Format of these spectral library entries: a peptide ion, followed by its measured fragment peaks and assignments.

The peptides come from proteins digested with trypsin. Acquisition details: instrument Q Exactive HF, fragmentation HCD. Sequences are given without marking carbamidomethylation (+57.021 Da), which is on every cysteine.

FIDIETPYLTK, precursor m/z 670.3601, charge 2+
233.165 [100] (a2)
1079.562 [60] (y9)
120.081 [54] (Imm-F)
376.186 [36] (b3)
261.160 [27] (b2)
621.361 [24] (y5)
851.447 [21] (y7)
722.409 [16] (y6)
302.099 [15]
964.531 [14] (y8)
201.123 [9] (int ID-CO)
229.118 [7] (int ID)
248.161 [6] (y2)
461.274 [6]
475.254 [3] (int TPYL)
361.245 [3] (y3)
374.207 [3] (int PYL)
441.209 [3]
833.434 [2] (y7-H2O)
459.212 [2] (int DIET)
157.134 [2]
233.138 [2]
1061.551 [2] (y9-H2O)
147.113 [2] (y1)
832.423 [2]
261.125 [2] (int PY)
457.240 [2]
358.158 [2]
133.044 [2]
755.401 [2]
1192.646 [2] (y10)
560.724 [1]
948.525 [1]
1198.364 [1]
344.791 [1]
130.065 [1]
119.947 [1]
328.975 [1]
489.260 [1]
112.054 [1]
250.438 [1]
Est. probability: 99%

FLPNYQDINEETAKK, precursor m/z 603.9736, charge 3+
120.081 [100] (Imm-F)
770.374 [89]
233.165 [86] (a2)
775.379 [76] (y13²⁺)
819.379 [72]
171.113 [65]
258.160 [58]
513.918 [55]
159.092 [52]
721.845 [50]
143.118 [49]
562.256 [42]
678.323 [33]
288.203 [33]
658.319 [30]
920.414 [29]
302.094 [29]
212.102 [28]
261.159 [27] (b2)
129.103 [26] (y1-H2O)
618.250 [25] (int PNYQD)
270.181 [22]
820.393 [22]
241.133 [21]
391.171 [19]
577.264 [17]
175.119 [17]
1005.458 [17]
130.065 [16]
503.225 [16] (int PNYQ)
716.390 [15]
375.168 [15] (int PNY)
147.113 [14] (y1)
225.160 [14]
1047.536 [13] (y9)
1338.628 [12] (y11)
286.154 [9]
558.771 [9]
230.138 [9]
174.087 [8]
517.253 [8] (y13³⁺)
313.149 [8]
185.092 [8]
202.081 [8]
157.097 [8]
447.291 [7] (y4)
1175.581 [7] (y10)
275.208 [7] (y2)
388.160 [7]
614.299 [7]
762.358 [6]
853.452 [6]
269.130 [6]
805.380 [6]
417.246 [6]
586.275 [6]
705.376 [6] (y6)
361.187 [6]
576.332 [6] (y5)
1140.550 [6]
246.126 [6]
1006.443 [6]
733.333 [6]
455.189 [6]
Est. probability: 98%

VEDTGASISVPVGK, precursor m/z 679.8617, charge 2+
400.255 [100] (y4)
505.274 [63]
229.118 [35] (b2)
201.124 [32] (a2)
1130.607 [25] (y12)
786.473 [24] (y8)
208.813 [21]
586.355 [20] (y6)
914.527 [20] (y10)
204.135 [17] (y2)
718.409 [16]
344.145 [15] (b3)
699.441 [14] (y7)
207.112 [13]
1015.568 [12]
1009.535 [12]
302.091 [11]
428.239 [11]
857.510 [9] (y9)
350.134 [8]
1131.597 [8]
217.082 [8] (int DT)
562.788 [8]
819.445 [7]
235.108 [7]
496.271 [6]
445.193 [6] (b4)
573.256 [6] (b6)
670.836 [4]
499.323 [4] (y5)
912.494 [4]
345.142 [3] (int DTGA)
382.244 [3] (y4-H2O)
706.365 [3]
855.471 [3]
385.134 [3]
110.072 [3]
642.272 [2] (b7-H2O)
175.119 [2]
631.376 [2]
328.113 [2]
456.747 [2]
292.139 [2]
492.231 [2]
428.182 [2]
272.161 [2] (int ASI)
222.605 [2]
102.056 [2] (Imm-E)
574.251 [2]
456.171 [2]
502.336 [2]
613.280 [2]
419.228 [2]
474.183 [2]
102.932 [1]
109.664 [1]
Est. probability: 99%